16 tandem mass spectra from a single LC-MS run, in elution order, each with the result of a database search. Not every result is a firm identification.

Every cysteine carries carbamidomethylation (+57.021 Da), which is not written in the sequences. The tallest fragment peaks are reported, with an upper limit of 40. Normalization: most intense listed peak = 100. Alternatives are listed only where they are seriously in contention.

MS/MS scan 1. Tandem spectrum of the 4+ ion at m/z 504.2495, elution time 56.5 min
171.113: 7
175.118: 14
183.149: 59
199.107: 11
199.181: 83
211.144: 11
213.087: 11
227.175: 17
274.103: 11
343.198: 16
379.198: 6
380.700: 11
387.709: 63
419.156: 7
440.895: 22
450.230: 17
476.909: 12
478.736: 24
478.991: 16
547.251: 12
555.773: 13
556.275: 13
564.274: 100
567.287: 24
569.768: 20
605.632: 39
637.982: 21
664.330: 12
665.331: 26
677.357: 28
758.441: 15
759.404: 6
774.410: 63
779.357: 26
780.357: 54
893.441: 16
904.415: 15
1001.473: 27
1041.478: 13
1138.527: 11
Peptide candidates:
1) TPDGEFRDIAHPINSSTR selected as M+1 (0.90)
Fragment annotation: {"a2": 171.11, "y1": 175.12, "int PI-28": 183.15, "b2": 199.11, "int PI": 211.14, "int PD": 213.09, "y7-17^2": 379.20, "y7^2": 387.71, "y4": 450.23, "y17^4": 478.74, "y17^4+i": 478.99, "y5-17": 547.25, "y5": 564.27, "y15^3": 567.29, "y16^3": 605.63, "y17^3": 637.98, "y6": 677.36, "y7": 774.41}

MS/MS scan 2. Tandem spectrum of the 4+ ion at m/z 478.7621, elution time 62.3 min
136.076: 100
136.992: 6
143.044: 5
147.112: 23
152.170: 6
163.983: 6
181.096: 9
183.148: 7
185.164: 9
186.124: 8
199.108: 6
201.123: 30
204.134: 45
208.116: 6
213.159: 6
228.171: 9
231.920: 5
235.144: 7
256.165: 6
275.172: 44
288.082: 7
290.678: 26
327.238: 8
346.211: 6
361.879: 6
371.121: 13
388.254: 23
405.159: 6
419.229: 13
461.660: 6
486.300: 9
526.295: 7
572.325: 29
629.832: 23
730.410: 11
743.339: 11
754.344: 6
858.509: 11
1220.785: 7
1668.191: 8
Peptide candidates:
1) VKVYYN[+0.9840]GDIKENVLAGK selected as M+1 (0.90)
Fragment annotation: {"imm. Y": 136.08, "y1": 147.11, "int VL-28": 185.16, "y2-18": 186.12, "y2": 204.13, "int VL": 213.16, "b2": 228.17, "y3": 275.17, "int N[+0.9840]GD": 288.08, "b3": 327.24, "y4": 388.25, "y9^2": 486.30, "y11^2": 572.33, "y12^2": 629.83, "y7": 730.41, "y8": 858.51}

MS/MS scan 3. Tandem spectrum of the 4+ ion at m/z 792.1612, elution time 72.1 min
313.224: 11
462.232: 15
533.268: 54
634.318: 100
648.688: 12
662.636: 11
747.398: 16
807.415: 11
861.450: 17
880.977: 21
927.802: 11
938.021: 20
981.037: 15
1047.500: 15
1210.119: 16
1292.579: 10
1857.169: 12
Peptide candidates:
1) AKLGAVQNRLEHTINN[+0.9840]LSASGENLTAAESR (0.35)
2) AKLGAVQN[+0.9840]RLEHTINNLSASGENLTAAESR (0.30)
3) AKLGAVQNRLEHTIN[+0.9840]NLSASGENLTAAESR (0.25)
Positional isomers that this scan does not fully resolve.
Fragment annotation (best match): {"b3": 313.22, "y4": 462.23, "y5": 533.27, "y6": 634.32, "y7": 747.40, "y8": 861.45, "b16^2": 880.98, "b18^2": 981.04, "y10": 1047.50, "b23^2": 1210.12}

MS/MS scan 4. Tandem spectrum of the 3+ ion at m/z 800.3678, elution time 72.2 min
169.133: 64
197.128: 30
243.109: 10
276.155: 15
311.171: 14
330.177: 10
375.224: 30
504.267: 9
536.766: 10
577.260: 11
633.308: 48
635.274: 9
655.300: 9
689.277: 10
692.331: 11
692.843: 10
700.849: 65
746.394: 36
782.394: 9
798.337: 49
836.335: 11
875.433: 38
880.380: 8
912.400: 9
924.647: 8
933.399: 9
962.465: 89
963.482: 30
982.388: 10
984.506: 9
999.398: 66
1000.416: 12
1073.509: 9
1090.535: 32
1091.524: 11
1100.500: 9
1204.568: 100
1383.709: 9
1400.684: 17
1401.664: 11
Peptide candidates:
1) SNKEN[+0.9840]DFYPVNQSEIEEVEK (0.70)
2) SN[+0.9840]KENDFYPVNQSEIEEVEK (0.20)
Positional isomers that this scan does not fully resolve.
Fragment annotation (best match): {"int PV-28": 169.13, "int PV": 197.13, "int NQ": 243.11, "y2": 276.16, "int PVN": 311.17, "b3": 330.18, "y3": 375.22, "y4": 504.27, "y9-18^2": 536.77, "y5": 633.31, "int PVNQSE": 655.30, "b6": 689.28, "y12-17^2": 692.33, "y12^2": 700.85, "y6": 746.39, "b7": 836.34, "y7": 875.43, "y8": 962.47, "b8-17": 982.39, "b8": 999.40, "y9-17": 1073.51, "y9": 1090.54, "y10": 1204.57, "y12": 1400.68}

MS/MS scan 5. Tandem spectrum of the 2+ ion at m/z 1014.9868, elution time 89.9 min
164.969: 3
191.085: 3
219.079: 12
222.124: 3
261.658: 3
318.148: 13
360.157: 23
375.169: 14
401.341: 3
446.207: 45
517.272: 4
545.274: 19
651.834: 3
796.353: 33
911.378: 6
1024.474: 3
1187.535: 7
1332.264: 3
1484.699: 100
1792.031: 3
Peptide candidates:
1) NIM[+15.9949]AVPTVYLN[+0.9840]GESFGSGR (0.90)
Fragment annotation: {"int M[+15.9949]A-28": 191.09, "int M[+15.9949]A": 219.08, "int M[+15.9949]AV": 318.15, "b3": 375.17, "b4": 446.21, "b5": 545.27, "y8": 796.35, "y9": 911.38, "y10": 1024.47, "y11": 1187.54, "y14": 1484.70}

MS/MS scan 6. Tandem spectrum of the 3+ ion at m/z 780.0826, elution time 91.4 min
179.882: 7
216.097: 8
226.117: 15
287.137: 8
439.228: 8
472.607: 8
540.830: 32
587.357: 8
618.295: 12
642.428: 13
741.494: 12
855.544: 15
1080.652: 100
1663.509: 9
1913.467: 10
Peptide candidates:
1) ASQAM[+15.9949]LAQANQQPQNVLQLLR (0.90)
Fragment annotation: {"int SQ": 216.10, "int QP": 226.12, "b3": 287.14, "int PQNV": 439.23, "y9^2": 540.83, "b6": 618.30, "y5": 642.43, "y6": 741.49, "y7": 855.54, "y9": 1080.65}

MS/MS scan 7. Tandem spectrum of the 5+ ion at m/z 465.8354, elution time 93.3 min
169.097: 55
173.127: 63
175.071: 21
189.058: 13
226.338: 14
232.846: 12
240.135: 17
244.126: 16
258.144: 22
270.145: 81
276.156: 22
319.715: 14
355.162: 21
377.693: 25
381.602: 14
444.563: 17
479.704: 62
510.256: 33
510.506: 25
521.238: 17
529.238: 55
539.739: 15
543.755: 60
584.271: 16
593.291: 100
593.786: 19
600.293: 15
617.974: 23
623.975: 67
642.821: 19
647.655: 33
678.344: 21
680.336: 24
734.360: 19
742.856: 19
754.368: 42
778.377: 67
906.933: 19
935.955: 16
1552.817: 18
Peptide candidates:
1) SSIPAADKAEAVVCAPALFLEK plus a calcium ion in place of two protons (+37.947 Da), site not determined (0.40)
Fragment annotation: {"int PA": 169.10, "b2": 175.07, "int PAA": 240.14, "b3-18": 270.15, "int PAAD": 355.16, "y9^2": 543.76, "y10-18^2": 584.27, "y10^2": 593.29, "y16^3": 600.29, "y17^3": 623.98, "y11^2": 642.82, "y18^3": 647.66, "y12^2": 678.34, "y13-17^2": 734.36, "y13^2": 742.86, "y14^2": 778.38}

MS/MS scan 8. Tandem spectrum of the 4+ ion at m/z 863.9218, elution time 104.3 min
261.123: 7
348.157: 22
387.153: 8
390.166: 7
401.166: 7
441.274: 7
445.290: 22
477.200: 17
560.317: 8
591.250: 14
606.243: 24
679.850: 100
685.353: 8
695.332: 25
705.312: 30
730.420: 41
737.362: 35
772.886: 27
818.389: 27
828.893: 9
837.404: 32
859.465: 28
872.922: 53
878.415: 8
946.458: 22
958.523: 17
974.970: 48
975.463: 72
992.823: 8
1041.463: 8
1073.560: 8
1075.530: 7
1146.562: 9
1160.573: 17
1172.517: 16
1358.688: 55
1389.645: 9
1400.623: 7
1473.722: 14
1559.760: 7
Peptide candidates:
1) SPYEEVLKEAQDLGFAEADPTSDVEGLDAARK selected as M+2 (0.99)
Fragment annotation: {"int PY": 261.12, "b3": 348.16, "int AEAD": 387.15, "int PYE": 390.17, "int DPTS": 401.17, "y4": 445.29, "b4": 477.20, "y5": 560.32, "b5": 606.24, "y13^2": 679.85, "b12^2": 695.33, "b6": 705.31, "y7": 730.42, "y14^2": 737.36, "y15^2": 772.89, "b7": 818.39, "y16-17^2": 828.89, "y16^2": 837.40, "y8": 859.47, "y17^2": 872.92, "y18^2": 946.46, "y9": 958.52, "y19^2": 974.97, "y19^2+i": 975.46, "y10": 1073.56, "b9": 1075.53, "b10": 1146.56, "y13": 1358.69, "b12": 1389.65, "y14": 1473.72, "b14": 1559.76}

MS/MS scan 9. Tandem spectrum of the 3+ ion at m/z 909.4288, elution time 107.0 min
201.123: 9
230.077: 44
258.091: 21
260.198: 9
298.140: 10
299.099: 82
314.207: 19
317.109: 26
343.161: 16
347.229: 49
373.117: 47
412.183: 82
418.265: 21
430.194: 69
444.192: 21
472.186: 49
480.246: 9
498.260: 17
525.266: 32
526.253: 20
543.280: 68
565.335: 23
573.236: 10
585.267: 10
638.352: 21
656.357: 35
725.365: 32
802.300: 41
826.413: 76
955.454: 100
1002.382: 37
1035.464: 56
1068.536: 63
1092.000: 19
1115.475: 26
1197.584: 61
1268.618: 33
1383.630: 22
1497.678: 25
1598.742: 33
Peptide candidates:
1) NDSIILPCDVTNDAEIETCFASIK selected as M+1 (0.99)
Fragment annotation: {"y4-17^2": 201.12, "b2": 230.08, "int PC": 258.09, "y2": 260.20, "b3-18": 299.10, "int SII": 314.21, "b3": 317.11, "y3": 347.23, "int PCD": 373.12, "b4-18": 412.18, "y4": 418.27, "b4": 430.19, "int PCDV": 472.19, "b5-18": 525.27, "b5-17": 526.25, "b5": 543.28, "y5": 565.34, "int PCDVT": 573.24, "b6-18": 638.35, "b6": 656.36, "y6": 725.37, "y7": 826.41, "y8": 955.45, "y18^2": 1035.46, "y9": 1068.54, "y19^2": 1092.00, "y10": 1197.58, "y11": 1268.62, "y12": 1383.63, "y13": 1497.68, "y14": 1598.74}

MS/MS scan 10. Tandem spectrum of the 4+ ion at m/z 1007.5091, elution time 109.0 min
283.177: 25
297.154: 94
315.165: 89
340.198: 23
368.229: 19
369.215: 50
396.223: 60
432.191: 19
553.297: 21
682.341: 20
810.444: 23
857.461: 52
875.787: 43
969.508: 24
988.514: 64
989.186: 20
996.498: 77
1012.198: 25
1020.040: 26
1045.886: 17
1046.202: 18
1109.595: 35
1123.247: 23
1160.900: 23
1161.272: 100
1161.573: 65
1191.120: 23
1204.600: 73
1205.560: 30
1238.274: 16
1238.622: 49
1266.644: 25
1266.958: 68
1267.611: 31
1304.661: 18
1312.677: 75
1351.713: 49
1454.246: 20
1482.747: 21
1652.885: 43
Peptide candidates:
1) INSVMDETTAGPGKPFGEGVNASLTSLLELGEKEGFTTK selected as M+2 (0.85)
2) INSVMDETTAGPGKPFGEGVN[+0.9840]ASLTSLLELGEKEGFTTK selected as M+1 (0.05)
Either deamidation, or the instrument picked a heavier isotope.
Fragment annotation (best match): {"int PGK": 283.18, "b3-18": 297.15, "b3": 315.17, "int GPGK": 340.20, "b4-18": 396.22, "int NSVM": 432.19, "y5": 553.30, "y6": 682.34, "y7": 810.44, "y28^3": 969.51, "y29^3": 988.51, "y9": 996.50, "y30^3": 1012.20, "y31^3": 1045.89, "y10": 1109.60, "y34^3": 1160.90, "y35^3": 1204.60, "y11": 1238.62, "y37^3": 1266.64, "y38^3": 1304.66, "y25^2": 1312.68, "y12": 1351.71, "y15": 1652.89}

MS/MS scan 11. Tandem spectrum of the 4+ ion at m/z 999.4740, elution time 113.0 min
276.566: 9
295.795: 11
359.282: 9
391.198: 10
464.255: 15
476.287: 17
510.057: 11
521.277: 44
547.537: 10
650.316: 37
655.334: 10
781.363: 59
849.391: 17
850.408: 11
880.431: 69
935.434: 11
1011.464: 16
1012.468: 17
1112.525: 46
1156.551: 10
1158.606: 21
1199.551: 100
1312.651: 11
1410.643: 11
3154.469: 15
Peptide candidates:
1) GILGYSEEPLVSGDYNGNKNSSTIDALSTMVMEGSMVK selected as M+1 (0.65)
2) GILGYSEEPLVSGDYN[+0.9840]GNKNSSTIDALSTMVMEGSMVK (0.15)
Either deamidation, or the instrument picked a heavier isotope.
Fragment annotation (best match): {"y4": 464.26, "y5": 521.28, "y6": 650.32, "y7": 781.36, "b8": 849.39, "y8": 880.43, "y18-17^2": 935.43, "y9": 1011.46, "y9+i": 1012.47, "y10": 1112.53, "b11": 1158.61, "y11": 1199.55, "y12": 1312.65}

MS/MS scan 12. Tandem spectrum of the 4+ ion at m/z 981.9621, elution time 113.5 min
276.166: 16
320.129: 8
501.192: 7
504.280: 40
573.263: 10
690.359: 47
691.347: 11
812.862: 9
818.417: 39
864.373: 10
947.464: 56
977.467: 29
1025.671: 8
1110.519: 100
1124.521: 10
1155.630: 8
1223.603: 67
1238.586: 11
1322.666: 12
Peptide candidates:
1) IHDEANTTIENQEEVASFLDSQEVIYEQWDITR selected as M+2 (0.85)
Fragment annotation: {"y2": 276.17, "int ENQE": 501.19, "y4": 504.28, "y5": 690.36, "b14^2": 812.86, "y6": 818.42, "b8-18": 864.37, "y7": 947.46, "b9-18": 977.47, "y8": 1110.52, "b10": 1124.52, "y9": 1223.60, "b11": 1238.59, "y10": 1322.67}

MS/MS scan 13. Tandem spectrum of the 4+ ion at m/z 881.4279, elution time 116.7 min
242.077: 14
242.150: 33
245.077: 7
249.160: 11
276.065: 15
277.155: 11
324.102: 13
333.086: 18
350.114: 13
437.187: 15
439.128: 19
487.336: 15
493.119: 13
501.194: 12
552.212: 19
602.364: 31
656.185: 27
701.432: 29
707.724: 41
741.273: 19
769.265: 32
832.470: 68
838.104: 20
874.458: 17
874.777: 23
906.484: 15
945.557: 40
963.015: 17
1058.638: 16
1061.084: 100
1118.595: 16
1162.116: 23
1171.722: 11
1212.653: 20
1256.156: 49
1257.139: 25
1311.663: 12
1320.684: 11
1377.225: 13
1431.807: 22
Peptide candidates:
1) GCDCYIIQSTSDPVNEHIMELLIMVDALKR selected as M+2 (0.55)
2) GCDCYIIQ[+0.9840]STSDPVNEHIMELLIMVDALKR selected as M+1 (0.40)
Either deamidation, or the instrument picked a heavier isotope.
Fragment annotation (best match): {"int IQ": 242.15, "int YI-28": 249.16, "int CD": 276.07, "int YI": 277.16, "int CY": 324.10, "b3": 333.09, "int CYI": 437.19, "int DCY": 439.13, "y4": 487.34, "b4": 493.12, "int DCYI": 552.21, "y5": 602.36, "b5": 656.19, "y6": 701.43, "y18^3": 707.72, "a6": 741.27, "b6": 769.27, "y7": 832.47, "y8": 945.56, "y16^2": 963.02, "y9": 1058.64, "y18^2": 1061.08, "y19^2": 1118.60, "y20^2": 1162.12, "y10": 1171.72, "y22^2": 1256.16, "y23-17^2": 1311.66, "y12": 1431.81}

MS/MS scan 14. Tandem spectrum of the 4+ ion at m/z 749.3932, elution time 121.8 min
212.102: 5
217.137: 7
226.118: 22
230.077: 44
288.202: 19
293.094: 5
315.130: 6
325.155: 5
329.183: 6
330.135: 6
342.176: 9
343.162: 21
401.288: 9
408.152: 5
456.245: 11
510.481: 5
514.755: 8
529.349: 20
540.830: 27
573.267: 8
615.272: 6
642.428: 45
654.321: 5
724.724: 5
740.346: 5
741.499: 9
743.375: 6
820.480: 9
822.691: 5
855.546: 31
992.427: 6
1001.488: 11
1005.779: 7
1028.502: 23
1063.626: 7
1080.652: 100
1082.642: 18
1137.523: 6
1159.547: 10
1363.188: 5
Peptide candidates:
1) NNIPSQASQAM[+15.9949]LAQANQQPQNVLQLLR selected as M+3 (0.85)
Fragment annotation: {"int QP": 226.12, "y2": 288.20, "b3-17": 325.16, "b3": 342.18, "y3": 401.29, "y4": 529.35, "y9^2": 540.83, "y5": 642.43, "b6": 654.32, "y6": 741.50, "y7": 855.55, "y9-17": 1063.63, "y9": 1080.65}

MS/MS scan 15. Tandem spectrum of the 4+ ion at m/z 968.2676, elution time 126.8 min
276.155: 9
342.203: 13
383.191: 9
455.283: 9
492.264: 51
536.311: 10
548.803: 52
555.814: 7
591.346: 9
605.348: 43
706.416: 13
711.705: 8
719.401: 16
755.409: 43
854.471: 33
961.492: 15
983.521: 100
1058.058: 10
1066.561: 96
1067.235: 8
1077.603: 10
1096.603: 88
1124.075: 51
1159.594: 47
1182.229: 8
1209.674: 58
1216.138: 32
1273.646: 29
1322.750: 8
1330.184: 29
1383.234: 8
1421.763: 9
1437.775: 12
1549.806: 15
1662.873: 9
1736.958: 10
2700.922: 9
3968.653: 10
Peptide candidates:
1) IRDIADAVELLIDLADPIGDSLETIEKENGLFIEK selected as M+2 (0.99)
Fragment annotation: {"y2": 276.16, "int VEL": 342.20, "int DPIG": 383.19, "int VELL": 455.28, "b9^2": 492.26, "y4": 536.31, "b10^2": 548.80, "b11^2": 605.35, "y6": 706.42, "b13^2": 719.40, "b7": 755.41, "b8": 854.47, "y17^2": 961.49, "b9": 983.52, "y19-17^2": 1058.06, "y19^2": 1066.56, "y9": 1077.60, "b10": 1096.60, "y20^2": 1124.08, "y21^2": 1159.59, "b11": 1209.67, "y22^2": 1216.14, "y23^2": 1273.65, "b12": 1322.75, "y24^2": 1330.18, "b13": 1437.78, "y13": 1549.81, "y14": 1662.87, "b16": 1736.96}

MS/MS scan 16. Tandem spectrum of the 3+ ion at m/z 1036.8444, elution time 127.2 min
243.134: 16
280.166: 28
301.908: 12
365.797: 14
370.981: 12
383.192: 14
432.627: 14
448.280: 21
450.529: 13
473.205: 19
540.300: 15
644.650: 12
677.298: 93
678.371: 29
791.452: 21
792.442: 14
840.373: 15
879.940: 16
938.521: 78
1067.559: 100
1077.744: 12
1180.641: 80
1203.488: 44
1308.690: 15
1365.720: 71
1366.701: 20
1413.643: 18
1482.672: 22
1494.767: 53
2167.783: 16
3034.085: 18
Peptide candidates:
1) M[+15.9949]DPIGFYFTDPISLEGQLEFITESLTK selected as M+1 (0.99)
Fragment annotation: {"int LE": 243.13, "int DPIG": 383.19, "y4": 448.28, "b4": 473.21, "int PISLE": 540.30, "b6": 677.30, "y6": 678.37, "y7": 791.45, "b7": 840.37, "y8": 938.52, "y9": 1067.56, "y10": 1180.64, "b10": 1203.49, "y11": 1308.69, "y12": 1365.72, "b12": 1413.64, "b13-18": 1482.67, "y13": 1494.77}

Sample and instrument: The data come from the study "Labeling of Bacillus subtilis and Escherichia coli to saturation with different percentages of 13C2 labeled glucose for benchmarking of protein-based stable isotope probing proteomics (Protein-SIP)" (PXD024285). Species in the dataset: Escherichia coli and Bacillus subtilis subsp. subtilis 6051-HGW. The sample: strain: ATCC 6051; material: cells; medium: Bacillus minimal medium with glucose; treatment: glucose-2-13C labeling; dose: 0% 13C2 glucose (natural abundance). The protein sample was treated with trypsin for digestion. Tandem mass spectra were obtained on Q Exactive Plus by means of HCD fragmentation.